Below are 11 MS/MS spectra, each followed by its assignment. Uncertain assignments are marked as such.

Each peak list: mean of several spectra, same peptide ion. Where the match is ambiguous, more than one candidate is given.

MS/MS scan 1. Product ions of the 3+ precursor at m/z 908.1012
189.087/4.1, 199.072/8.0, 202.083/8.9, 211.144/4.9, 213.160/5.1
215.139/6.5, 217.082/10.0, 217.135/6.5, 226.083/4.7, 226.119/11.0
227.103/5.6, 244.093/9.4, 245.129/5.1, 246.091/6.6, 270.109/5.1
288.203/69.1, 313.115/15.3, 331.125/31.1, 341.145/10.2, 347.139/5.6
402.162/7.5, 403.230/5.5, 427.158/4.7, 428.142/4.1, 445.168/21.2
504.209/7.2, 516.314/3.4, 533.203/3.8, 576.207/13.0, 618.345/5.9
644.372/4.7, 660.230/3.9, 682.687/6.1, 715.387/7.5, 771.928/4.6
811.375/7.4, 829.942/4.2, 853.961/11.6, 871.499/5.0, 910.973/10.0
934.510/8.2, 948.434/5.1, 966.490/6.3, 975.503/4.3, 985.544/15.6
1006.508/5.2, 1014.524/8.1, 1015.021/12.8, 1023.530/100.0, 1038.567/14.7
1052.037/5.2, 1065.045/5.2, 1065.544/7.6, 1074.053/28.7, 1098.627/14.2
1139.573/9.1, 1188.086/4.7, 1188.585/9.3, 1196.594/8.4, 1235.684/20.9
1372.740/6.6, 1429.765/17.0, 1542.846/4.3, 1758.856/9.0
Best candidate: (+42.01)-ASEN(+0.98)MTPQDYIGHHLNNLQLDLR, near certain, 99%
From protein: ATP synthase subunit a (atpB, P0AB98); Protein's organism: Escherichia coli
Labelled peaks: 189.087: internal SE-CO | 199.072: internal SE-H2O | 217.082: internal SE | 226.119: internal PQ | 244.093: internal QD | 288.203: y2 | 341.145: internal PQD | 403.230: y3 | 445.168: internal N(+0.98)MTP | 504.209: internal PQDY | 516.314: y4 | 618.345: y10++ | 644.372: y5 | 715.387: y12++ | 771.928: y13++ | 871.499: y7 | 910.973: y15++ | 966.490: y16-NH3++ | 985.544: y8 | 1014.524: y17-H2O++ | 1015.021: y17-NH3++ | 1023.530: y17++ | 1065.045: y18-H2O++ | 1065.544: y18-NH3++ | 1074.053: y18++ | 1098.627: y9 | 1139.573: y19++ | 1188.086: y20-H2O++ | 1188.585: y20-H2O++ 13C | 1235.684: y10 | 1372.740: y11 | 1429.765: y12 | 1542.846: y13

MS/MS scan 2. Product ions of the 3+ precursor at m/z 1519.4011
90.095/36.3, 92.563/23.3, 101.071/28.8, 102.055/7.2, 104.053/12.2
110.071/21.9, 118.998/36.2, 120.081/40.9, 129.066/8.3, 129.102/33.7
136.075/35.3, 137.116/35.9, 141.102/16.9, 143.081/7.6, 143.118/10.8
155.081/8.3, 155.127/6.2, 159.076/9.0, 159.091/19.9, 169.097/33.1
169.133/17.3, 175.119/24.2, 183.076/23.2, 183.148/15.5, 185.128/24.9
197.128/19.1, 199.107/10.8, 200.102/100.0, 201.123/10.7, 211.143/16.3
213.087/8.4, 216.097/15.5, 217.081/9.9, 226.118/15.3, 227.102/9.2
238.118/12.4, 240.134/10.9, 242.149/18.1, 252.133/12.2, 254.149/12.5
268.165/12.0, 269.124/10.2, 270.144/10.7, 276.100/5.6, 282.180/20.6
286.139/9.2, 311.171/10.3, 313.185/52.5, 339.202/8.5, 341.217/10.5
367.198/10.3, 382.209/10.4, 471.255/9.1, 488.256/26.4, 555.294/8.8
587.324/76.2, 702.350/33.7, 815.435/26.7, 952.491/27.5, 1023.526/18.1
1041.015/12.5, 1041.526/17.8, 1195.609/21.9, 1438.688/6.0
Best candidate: AQLASMGLN(+0.98)TASVAGMNLLADDAC(+57.02)VPLTTMVQDATAHLDVGQQR, toss-up, 60%; or AQLASMGLNTASVAGMN(+0.98)LLADDAC(+57.02)VPLTTMVQDATAHLDVGQQR, long shot, 30%
Same sequence; the site is what is uncertain.
From protein: Outer membrane usher protein FimD (fimD, P30130); Protein's organism: Escherichia coli
Labelled peaks for the leading candidate: 101.071: imm(Q) | 104.053: imm(M) | 110.071: imm(H) | 129.066: internal AG | 159.076: internal AS | 169.133: internal VP-CO | 175.119: y1 | 183.076: b2-NH3 | 183.148: internal PL-CO | 185.128: internal LA | 197.128: internal VP | 200.102: b2 | 211.143: internal PL | 217.081: internal N(+0.98)T | 242.149: internal QL | 276.100: internal SMG | 286.139: internal GLN(+0.98) | 313.185: b3 | 341.217: internal NLL | 367.198: b4-NH3 | 471.255: b5 | 488.256: y4 | 587.324: y5 | 702.350: y6 | 815.435: y7 | 952.491: y8 | 1023.526: y9 | 1041.015: y19++ | 1041.526: y19++ 13C | 1195.609: y11 | 1438.688: y13

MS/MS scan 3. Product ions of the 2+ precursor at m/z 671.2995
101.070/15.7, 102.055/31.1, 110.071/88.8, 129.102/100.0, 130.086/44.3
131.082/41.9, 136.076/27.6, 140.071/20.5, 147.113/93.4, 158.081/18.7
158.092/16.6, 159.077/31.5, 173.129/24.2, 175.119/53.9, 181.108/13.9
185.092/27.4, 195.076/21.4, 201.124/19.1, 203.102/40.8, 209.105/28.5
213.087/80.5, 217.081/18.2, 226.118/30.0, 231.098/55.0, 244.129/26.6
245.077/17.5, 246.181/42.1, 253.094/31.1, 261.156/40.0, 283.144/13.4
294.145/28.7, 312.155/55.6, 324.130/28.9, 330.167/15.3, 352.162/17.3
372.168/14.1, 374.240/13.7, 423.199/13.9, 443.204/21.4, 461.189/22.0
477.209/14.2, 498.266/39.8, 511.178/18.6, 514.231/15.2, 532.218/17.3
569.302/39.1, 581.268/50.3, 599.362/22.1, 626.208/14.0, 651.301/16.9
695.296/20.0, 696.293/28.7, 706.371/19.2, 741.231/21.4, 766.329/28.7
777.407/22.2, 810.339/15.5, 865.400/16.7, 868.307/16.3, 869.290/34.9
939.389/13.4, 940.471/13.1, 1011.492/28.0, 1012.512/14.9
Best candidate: DEEHN(+0.98)N(+0.98)QVLNK, near certain, 99%
From protein: Malate synthase A (aceB, P08997); Protein's organism: Escherichia coli
Labelled peaks: 101.070: imm(Q) | 102.055: imm(E) | 110.071: imm(H) | 129.102: y1-H2O | 130.086: y1-NH3 | 147.113: y1 | 217.081: a2 | 244.129: y2-NH3 | 245.077: b2 | 261.156: y2 | 374.240: y3 | 511.178: b4 | 532.218: b9-H2O++ | 626.208: b5 | 741.231: b6 | 869.290: b7

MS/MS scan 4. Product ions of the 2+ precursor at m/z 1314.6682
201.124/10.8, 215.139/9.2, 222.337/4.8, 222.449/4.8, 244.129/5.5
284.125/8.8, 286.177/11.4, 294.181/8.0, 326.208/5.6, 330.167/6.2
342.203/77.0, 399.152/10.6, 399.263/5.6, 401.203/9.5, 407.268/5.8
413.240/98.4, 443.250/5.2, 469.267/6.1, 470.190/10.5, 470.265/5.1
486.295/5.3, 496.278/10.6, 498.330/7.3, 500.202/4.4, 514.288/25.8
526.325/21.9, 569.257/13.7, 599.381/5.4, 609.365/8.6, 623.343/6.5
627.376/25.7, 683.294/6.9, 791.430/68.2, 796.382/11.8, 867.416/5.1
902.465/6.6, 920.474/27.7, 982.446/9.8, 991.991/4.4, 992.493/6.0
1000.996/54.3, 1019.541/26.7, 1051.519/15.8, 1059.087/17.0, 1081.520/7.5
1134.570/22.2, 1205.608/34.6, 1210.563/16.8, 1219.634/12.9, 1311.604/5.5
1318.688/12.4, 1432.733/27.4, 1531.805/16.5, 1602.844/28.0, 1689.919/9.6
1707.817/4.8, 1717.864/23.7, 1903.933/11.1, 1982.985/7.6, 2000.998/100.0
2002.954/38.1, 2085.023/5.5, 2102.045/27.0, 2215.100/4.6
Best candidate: DLLAITPGEN(+0.98)AVN(+0.98)IADVEPASELFK, near certain, 99%
From protein: Glutamate synthase [NADPH] large chain (gltB, P09831); Protein's organism: Escherichia coli
Labelled peaks: 201.124: a2 | 215.139: internal IT | 284.125: internal PGE | 286.177: internal AIT | 294.181: y2 | 330.167: internal SEL | 342.203: b3 | 399.152: internal PGEN(+0.98) | 399.263: internal LAIT | 401.203: internal ASEL | 407.268: y3 | 413.240: b4 | 470.190: internal PGEN(+0.98)A | 498.330: a5 | 526.325: b5 | 569.257: internal PGEN(+0.98)AV | 599.381: a6 | 609.365: b6-H2O | 623.343: y5 | 627.376: b6 | 791.430: y7 | 902.465: y8-H2O | 920.474: y8 | 1019.541: y9 | 1134.570: y10 | 1205.608: y11 | 1318.688: y12 | 2085.023: y20-H2O

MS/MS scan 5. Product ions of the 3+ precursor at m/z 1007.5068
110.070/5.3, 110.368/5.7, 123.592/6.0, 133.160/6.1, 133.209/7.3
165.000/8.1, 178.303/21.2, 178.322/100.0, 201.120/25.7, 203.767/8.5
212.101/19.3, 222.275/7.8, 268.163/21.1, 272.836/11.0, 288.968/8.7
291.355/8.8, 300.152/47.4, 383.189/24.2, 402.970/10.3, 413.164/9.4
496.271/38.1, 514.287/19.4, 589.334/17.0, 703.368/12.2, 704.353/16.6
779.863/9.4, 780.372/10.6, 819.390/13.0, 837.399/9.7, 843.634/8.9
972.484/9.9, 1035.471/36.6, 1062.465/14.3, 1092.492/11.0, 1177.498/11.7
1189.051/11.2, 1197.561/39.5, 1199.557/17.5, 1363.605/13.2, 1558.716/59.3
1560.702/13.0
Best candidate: DIALTIPNLPADEVPVGKDENDN(+0.98)VEVSR, very likely, 85%
From protein: Serine--tRNA ligase (serS, P0A8L1); Protein's organism: Escherichia coli
Labelled peaks: 201.120: a2 | 212.101: internal PN | 300.152: b3 | 413.164: internal PADE | 496.271: b5-H2O | 514.287: b5 | 589.334: y5 | 704.353: y6 | 779.863: y14++ | 780.372: y14++ 13C | 819.390: y7 | 1035.471: y19++ | 1062.465: y9 | 1177.498: y10 | 1189.051: y22-NH3++ | 1197.561: y22++ | 1558.716: y14

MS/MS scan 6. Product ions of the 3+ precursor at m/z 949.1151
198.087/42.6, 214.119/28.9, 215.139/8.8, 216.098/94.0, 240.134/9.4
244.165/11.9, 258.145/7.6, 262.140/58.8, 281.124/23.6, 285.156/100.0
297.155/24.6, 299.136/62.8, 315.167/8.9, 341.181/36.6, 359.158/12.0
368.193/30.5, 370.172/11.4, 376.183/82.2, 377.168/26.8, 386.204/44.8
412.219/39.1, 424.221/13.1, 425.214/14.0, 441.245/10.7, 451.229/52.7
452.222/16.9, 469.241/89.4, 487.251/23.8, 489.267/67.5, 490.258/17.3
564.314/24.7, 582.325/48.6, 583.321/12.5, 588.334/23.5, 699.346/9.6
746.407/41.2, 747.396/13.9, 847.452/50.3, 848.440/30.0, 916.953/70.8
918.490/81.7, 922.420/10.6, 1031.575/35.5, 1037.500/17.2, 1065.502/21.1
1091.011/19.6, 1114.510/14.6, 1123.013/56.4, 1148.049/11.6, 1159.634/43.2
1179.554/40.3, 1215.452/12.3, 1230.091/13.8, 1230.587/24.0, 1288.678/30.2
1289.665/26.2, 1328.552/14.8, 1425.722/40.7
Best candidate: AVN(+0.98)TTLN(+0.98)GGEQWM(+15.99)HEGAIATGTVINDK, likely, 70%; or AVNTTLN(+0.98)GGEQ(+0.98)WM(+15.99)HEGAIATGTVINDK, long shot, 25%
Same sequence; the site is what is uncertain.
From protein: Antigen 43 (flu, P39180); Protein's organism: Escherichia coli
Labelled peaks for the leading candidate: 215.139: internal TL | 258.145: a3 | 262.140: y2 | 359.158: y3-NH3 | 376.183: y3 | 489.267: y4 | 588.334: y5 | 746.407: y7 | 847.452: y8 | 918.490: y9 | 1031.575: y10 | 1065.502: y20++ | 1091.011: y21-CH4SO++ | 1114.510: y21-NH3++ | 1123.013: y21++ | 1159.634: y12 | 1179.554: y22++ | 1230.091: y23++ | 1230.587: y23++ 13C | 1288.678: y13 | 1289.665: y13 13C | 1425.722: y14

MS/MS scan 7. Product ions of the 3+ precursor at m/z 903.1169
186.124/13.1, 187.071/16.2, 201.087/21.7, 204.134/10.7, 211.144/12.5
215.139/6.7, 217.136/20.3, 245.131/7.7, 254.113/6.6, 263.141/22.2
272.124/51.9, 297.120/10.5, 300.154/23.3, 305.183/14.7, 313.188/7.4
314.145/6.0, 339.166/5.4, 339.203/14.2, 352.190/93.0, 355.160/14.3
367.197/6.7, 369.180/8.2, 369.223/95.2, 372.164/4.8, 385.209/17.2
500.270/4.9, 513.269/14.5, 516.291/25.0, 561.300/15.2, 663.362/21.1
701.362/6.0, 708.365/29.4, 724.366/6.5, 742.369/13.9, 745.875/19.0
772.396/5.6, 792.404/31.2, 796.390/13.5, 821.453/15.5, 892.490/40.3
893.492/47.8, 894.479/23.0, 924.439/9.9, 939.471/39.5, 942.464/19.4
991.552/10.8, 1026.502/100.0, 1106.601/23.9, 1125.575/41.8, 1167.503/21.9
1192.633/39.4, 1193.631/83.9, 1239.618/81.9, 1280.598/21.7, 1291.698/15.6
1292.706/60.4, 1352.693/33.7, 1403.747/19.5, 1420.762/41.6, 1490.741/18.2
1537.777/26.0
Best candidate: DALNQSLAEVQ(+0.98)GQINVSFEFFPPR, toss-up, 60%; or DALN(+0.98)QSLAEVQGQINVSFEFFPPR, long shot, 20%; or DALNQSLAEVQGQ(+0.98)INVSFEFFPPR, long shot, 10%; or DALNQSLAEVQGQIN(+0.98)VSFEFFPPR, long shot, 10%
Same sequence; the site is what is uncertain.
From protein: 5,10-methylenetetrahydrofolate reductase (metF, P0AEZ1); Protein's organism: Escherichia coli
Labelled peaks for the leading candidate: 187.071: b2 | 201.087: internal AE | 217.136: internal FP-CO | 245.131: internal FP | 300.154: b3 | 369.223: y3 | 516.291: y4 | 663.362: y5 | 724.366: b7-H2O | 742.369: b7 | 792.404: y6 | 796.390: b8-NH3 | 924.439: b9-H2O | 939.471: y7 | 942.464: b9 | 1026.502: y8 | 1125.575: y9 | 1239.618: y10 | 1352.693: y11 | 1537.777: y13

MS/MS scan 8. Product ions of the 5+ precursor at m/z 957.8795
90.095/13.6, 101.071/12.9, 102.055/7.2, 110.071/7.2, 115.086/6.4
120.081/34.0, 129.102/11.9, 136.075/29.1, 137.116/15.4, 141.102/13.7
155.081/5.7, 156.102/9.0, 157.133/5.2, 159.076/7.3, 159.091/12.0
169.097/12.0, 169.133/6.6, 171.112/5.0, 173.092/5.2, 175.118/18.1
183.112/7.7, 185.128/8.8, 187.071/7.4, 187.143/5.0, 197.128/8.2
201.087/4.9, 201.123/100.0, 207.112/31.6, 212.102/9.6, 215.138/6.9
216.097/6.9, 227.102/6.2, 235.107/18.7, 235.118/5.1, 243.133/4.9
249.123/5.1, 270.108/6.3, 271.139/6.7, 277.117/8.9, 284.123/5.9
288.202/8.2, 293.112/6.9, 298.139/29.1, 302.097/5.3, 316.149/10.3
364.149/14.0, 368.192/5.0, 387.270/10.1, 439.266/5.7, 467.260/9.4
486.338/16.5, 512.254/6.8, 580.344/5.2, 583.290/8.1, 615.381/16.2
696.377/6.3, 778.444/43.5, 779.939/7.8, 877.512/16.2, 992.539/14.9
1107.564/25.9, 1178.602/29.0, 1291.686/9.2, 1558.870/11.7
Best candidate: DISFEAPNAPHVFQKDWQPEVKLDLDTASSQLADDVYEVVLR, very likely, 90%
From protein: Protein-export protein SecB (secB, P0AG86); Protein's organism: Escherichia coli
Labelled peaks: 101.071: imm(Q) | 102.055: imm(E) | 110.071: imm(H) | 120.081: imm(F) | 136.075: imm(Y) | 141.102: internal AP-CO | 155.081: internal TA-H2O | 157.133: internal LA-CO | 159.076: internal AS | 159.091: imm(W) | 169.097: internal AP | 173.092: internal TA | 175.118: y1 | 185.128: internal LA | 187.071: internal AD | 201.087: internal EA | 201.123: a2 | 207.112: internal SF-CO | 212.102: internal PN | 216.097: internal SQ | 227.102: internal PE | 235.107: internal SF | 235.118: internal PH | 249.123: internal FE-CO | 277.117: internal FE | 288.202: y2 | 293.112: internal YE | 298.139: b3-H2O | 302.097: internal ADD | 316.149: b3 | 364.149: internal SFE | 387.270: y3 | 486.338: y4 | 512.254: internal HVFQ | 615.381: y5 | 778.444: y6 | 877.512: y7 | 992.539: y8 | 1107.564: y9 | 1178.602: y10 | 1291.686: y11

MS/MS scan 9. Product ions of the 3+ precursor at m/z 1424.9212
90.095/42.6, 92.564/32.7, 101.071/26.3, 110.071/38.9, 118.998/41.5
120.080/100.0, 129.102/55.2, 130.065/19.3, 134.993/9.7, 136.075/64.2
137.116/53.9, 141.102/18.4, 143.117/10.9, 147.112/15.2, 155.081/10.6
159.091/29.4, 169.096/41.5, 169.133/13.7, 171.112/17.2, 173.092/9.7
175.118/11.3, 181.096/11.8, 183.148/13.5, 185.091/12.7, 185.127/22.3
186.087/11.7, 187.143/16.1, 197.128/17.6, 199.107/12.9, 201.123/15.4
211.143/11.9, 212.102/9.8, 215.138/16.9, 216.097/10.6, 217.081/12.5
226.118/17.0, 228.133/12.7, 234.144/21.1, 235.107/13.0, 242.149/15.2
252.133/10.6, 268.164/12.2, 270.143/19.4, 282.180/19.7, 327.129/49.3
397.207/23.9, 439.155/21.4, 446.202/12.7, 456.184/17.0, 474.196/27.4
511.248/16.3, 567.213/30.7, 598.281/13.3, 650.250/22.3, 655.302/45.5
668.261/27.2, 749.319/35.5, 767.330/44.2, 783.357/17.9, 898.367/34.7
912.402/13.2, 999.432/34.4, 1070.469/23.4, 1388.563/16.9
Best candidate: DGEHQTVMMGWTGDN(+0.98)GDPDNFFATLFSC(+57.02)AASEQGSNYSK, likely, 75%; or DGEHQTVMMGWTGDNGDPDN(+0.98)FFATLFSC(+57.02)AASEQGSNYSK, long shot, 15%
Same sequence; the site is what is uncertain.
From protein: Dipeptide-binding protein (dppA, P23847); Protein's organism: Escherichia coli
Labelled peaks for the leading candidate: 101.071: imm(Q) | 110.071: imm(H) | 120.080: imm(F) | 129.102: y1-H2O | 136.075: imm(Y) | 147.112: y1 | 155.081: internal AT-H2O | 159.091: imm(W) | 173.092: internal AT | 186.087: internal QG | 187.143: internal TL-CO | 197.128: internal TL-H2O | 199.107: y3++ | 201.123: internal TV | 215.138: internal TL | 217.081: internal SE | 234.144: y2 | 235.107: internal FS | 327.129: internal PDN | 397.207: y3 | 439.155: b4 | 474.196: internal PDNF | 511.248: y4 | 567.213: b5 | 598.281: y5 | 650.250: b6-H2O | 655.302: y6 | 668.261: b6 | 749.319: b7-H2O | 767.330: b7 | 783.357: y7 | 898.367: b8 | 912.402: y8 | 999.432: y9 | 1070.469: y10 | 1388.563: y13

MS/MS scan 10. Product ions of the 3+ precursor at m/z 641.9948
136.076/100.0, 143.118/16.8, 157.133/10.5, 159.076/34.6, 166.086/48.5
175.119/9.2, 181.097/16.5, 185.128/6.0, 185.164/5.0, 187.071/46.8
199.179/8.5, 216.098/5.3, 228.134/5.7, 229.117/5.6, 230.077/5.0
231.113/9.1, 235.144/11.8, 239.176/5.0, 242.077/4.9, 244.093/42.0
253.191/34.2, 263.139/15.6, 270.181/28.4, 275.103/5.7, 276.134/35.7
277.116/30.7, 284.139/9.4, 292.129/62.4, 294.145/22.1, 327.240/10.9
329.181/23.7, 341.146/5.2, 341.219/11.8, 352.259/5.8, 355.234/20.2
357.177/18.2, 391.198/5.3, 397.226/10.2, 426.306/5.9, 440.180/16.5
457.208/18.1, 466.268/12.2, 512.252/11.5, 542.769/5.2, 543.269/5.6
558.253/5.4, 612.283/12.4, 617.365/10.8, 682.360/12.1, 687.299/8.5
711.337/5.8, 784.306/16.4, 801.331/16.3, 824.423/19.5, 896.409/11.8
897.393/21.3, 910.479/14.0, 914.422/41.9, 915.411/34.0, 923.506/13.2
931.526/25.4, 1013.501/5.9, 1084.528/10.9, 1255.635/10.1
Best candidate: DAGINTDN(+0.98)IVALGLVYQF, very likely, 90%; or DAGIN(+0.98)TDNIVALGLVYQF, long shot, 5%
Same sequence; the site is what is uncertain.
From protein: Outer membrane porin C (ompC, P06996); Protein's organism: Escherichia coli
Labelled peaks for the leading candidate: 136.076: imm(Y) | 157.133: internal AL-CO | 159.076: a2 | 166.086: y1 | 185.128: internal AL | 187.071: b2 | 216.098: a3 | 228.134: internal IN | 229.117: internal N(+0.98)I | 235.144: internal VY-CO | 244.093: b3 | 263.139: internal VY | 270.181: internal GLV | 276.134: y2-H2O | 277.116: y2-NH3 | 292.129: internal YQ | 294.145: y2 | 329.181: a4 | 341.219: internal VALG | 355.234: internal ALGL | 357.177: b4 | 391.198: internal VYQ | 440.180: y3-NH3 | 457.208: y3 | 687.299: b7 | 784.306: b8-H2O | 897.393: b9-H2O | 915.411: b9

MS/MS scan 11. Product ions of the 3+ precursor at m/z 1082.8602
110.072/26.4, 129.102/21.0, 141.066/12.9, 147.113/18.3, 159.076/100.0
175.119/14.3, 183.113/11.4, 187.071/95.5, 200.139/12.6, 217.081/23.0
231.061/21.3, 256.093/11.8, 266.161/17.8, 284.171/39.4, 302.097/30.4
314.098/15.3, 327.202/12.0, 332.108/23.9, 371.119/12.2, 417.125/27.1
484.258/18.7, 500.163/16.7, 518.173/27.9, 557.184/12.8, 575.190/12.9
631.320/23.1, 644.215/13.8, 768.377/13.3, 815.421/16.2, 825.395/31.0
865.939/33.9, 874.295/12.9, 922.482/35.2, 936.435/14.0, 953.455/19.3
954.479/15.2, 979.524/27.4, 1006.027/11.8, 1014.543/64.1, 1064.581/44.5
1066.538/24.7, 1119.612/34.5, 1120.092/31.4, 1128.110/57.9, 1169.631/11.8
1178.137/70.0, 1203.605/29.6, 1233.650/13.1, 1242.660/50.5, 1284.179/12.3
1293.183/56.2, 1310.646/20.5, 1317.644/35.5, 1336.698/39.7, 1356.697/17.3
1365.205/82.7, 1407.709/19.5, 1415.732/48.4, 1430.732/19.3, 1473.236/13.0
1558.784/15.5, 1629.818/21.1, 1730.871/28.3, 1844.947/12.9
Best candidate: DAN(+0.98)DTGSTEVQ(+0.98)VALLTAQINHLQGHFAEHK, near certain, 99%
From protein: Small ribosomal subunit protein uS15 (rpsO, P0ADZ4); Protein's organism: Escherichia coli
Labelled peaks: 110.072: imm(H) | 129.102: y1-H2O | 147.113: y1 | 159.076: a2 | 187.071: b2 | 217.081: internal DT | 231.061: internal N(+0.98)D | 266.161: y2-H2O | 284.171: y2 | 302.097: b3 | 314.098: internal N(+0.98)DT-H2O | 332.108: internal N(+0.98)DT | 417.125: b4 | 484.258: y4 | 500.163: b5-H2O | 518.173: b5 | 557.184: b6-H2O | 575.190: b6 | 631.320: y5 | 644.215: b7-H2O | 768.377: y6 | 815.421: y14++ | 825.395: y7 | 865.939: y15++ | 874.295: b9-H2O | 922.482: y16++ | 936.435: y8-NH3 | 953.455: y8 | 1006.027: y18-NH3++ | 1014.543: y18++ | 1066.538: y9 | 1119.612: y20-H2O++ | 1120.092: y20-NH3++ | 1169.631: y21-NH3++ | 1178.137: y21++ | 1203.605: y10 | 1233.650: y22-H2O++ | 1242.660: y22++ | 1284.179: y23-H2O++ | 1293.183: y23++ | 1317.644: y11 | 1336.698: y24++ | 1356.697: y25-NH3++ | 1365.205: y25++ | 1415.732: y26++ | 1430.732: y12 | 1473.236: y27++ | 1558.784: y13 | 1629.818: y14 | 1730.871: y15

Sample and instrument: Source organism: Escherichia coli. Fragmentation was done with HCD.